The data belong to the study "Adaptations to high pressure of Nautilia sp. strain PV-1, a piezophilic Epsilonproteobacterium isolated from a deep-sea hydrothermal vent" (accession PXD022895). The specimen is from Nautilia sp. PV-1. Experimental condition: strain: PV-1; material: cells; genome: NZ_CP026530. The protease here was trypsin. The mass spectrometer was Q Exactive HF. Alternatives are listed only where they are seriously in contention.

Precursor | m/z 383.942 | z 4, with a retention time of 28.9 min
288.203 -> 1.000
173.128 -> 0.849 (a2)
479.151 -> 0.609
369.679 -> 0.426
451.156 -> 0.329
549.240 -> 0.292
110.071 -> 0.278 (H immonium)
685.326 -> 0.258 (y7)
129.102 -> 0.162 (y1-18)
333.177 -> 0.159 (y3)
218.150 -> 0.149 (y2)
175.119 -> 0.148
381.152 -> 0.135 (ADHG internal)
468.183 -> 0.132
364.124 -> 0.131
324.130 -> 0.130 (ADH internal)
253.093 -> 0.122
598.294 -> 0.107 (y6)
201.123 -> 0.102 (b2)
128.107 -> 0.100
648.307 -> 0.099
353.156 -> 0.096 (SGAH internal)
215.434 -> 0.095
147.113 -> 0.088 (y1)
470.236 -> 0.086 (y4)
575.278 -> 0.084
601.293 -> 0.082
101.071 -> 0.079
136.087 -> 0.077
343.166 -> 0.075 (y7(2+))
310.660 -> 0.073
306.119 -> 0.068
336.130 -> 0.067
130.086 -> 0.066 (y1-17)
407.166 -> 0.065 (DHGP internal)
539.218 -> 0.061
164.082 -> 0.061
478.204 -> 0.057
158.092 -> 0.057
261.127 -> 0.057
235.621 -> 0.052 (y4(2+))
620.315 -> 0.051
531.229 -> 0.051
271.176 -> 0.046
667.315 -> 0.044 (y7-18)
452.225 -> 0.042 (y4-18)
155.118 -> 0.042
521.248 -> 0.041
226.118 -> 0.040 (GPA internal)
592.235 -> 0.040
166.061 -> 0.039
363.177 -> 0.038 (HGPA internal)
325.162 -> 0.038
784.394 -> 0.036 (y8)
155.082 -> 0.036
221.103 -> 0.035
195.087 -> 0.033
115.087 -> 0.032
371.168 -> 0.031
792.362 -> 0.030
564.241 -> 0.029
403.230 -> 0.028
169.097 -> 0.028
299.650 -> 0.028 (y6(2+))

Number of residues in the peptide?
Peptide length = 16 residues.

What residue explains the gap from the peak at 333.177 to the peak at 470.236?
The match is histidine (H): gap 137.059, residue mass 137.059.

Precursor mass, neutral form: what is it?
From (m/z − 1.00728) × 4 we get 1531.739 Da.

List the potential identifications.
TVADHGPAVSGAHN[+0.9840]AK
Est. probability: 0.99

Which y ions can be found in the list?
y1, y2, y3, y4, y6, y7 and y8.

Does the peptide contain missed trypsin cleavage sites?
None.